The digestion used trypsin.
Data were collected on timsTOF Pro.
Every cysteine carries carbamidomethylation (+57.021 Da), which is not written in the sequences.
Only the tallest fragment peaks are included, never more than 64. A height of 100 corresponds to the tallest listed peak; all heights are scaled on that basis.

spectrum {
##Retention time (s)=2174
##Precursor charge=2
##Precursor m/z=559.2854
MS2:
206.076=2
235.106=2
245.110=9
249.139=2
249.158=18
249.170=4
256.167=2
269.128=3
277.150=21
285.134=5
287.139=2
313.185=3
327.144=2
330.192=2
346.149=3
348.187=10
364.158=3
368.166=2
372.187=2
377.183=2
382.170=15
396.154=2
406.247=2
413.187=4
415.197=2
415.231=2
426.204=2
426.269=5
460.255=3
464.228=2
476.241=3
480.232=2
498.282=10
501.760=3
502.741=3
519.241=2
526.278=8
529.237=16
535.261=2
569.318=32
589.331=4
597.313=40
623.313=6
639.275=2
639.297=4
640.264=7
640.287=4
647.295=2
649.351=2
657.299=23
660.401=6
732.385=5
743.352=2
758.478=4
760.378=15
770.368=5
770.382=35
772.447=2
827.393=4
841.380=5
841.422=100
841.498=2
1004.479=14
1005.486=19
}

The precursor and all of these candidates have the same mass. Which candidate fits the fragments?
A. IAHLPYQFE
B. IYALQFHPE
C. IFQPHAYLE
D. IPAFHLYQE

B
How many b and y ions match? 2 for A, 11 for B, 2 for C and 2 for D.

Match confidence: almost certain, 99%
Annotated peaks: internal YA at 235.106 | y2 at 245.110 | a2 at 249.158 | b2 at 277.150 | internal FH at 285.134 | internal ALQ at 313.185 | b3 at 348.187 | y3-H2O at 364.158 | y6-NH3++ at 377.183 | y3 at 382.170 | internal ALQF at 460.255 | y8++ at 502.741 | y4 at 529.237 | b5 at 589.331 | y5-H2O at 639.297 | y5-NH3 at 640.264 | y5 at 657.299 | y6 at 770.382 | y7 at 841.422 | y8 at 1004.479